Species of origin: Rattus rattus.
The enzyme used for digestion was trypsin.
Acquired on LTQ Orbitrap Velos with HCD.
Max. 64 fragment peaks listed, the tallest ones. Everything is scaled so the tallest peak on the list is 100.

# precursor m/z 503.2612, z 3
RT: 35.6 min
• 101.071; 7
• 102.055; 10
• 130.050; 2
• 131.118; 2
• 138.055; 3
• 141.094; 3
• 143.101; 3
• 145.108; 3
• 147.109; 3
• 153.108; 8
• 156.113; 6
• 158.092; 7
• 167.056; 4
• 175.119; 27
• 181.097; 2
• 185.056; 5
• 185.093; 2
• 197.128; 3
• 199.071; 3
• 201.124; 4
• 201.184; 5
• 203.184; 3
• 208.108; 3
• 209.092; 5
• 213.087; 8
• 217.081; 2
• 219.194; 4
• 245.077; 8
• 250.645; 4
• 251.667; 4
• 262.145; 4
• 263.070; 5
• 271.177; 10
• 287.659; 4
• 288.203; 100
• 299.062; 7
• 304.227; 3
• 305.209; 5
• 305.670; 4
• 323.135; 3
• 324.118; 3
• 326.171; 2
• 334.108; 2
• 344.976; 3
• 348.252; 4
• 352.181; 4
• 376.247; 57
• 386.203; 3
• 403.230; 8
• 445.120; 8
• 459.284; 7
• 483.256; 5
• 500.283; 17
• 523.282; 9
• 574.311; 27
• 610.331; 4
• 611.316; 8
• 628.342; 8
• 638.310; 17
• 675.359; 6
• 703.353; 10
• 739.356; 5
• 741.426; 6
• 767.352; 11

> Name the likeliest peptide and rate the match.
[iTRAQ8plex]-AM[Oxidation]DEIQPDLR
Posterior probability: 0.99

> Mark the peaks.
- y2, 288.203
- b1, 376.247
- y1, 175.119
- b3-CH4SO, 574.311
- y4, 500.283
- b3, 638.310
- b4, 767.352
- b4-CH4SO, 703.353
- y2-NH3, 271.177
- imm. E, 102.055
- b2, 523.282
- y5, 628.342
- internal-DE, 245.077
- y5-NH3, 611.316
- internal-PD, 213.087
- y3, 403.230
- imm. Q, 101.071
- y1-NH3, 158.092
- b2-CH4SO, 459.284
- y6, 741.426
- y4-NH3, 483.256
- internal-M[Oxidation]D, 263.070
- intact tag, 305.209
- a4, 739.356
- a1, 348.252
- y4++, 250.645
- y5-H2O++, 305.670
- y3-NH3, 386.203
- internal-DE-CO, 217.081
- internal-PDL, 326.171
- internal-PD-CO, 185.093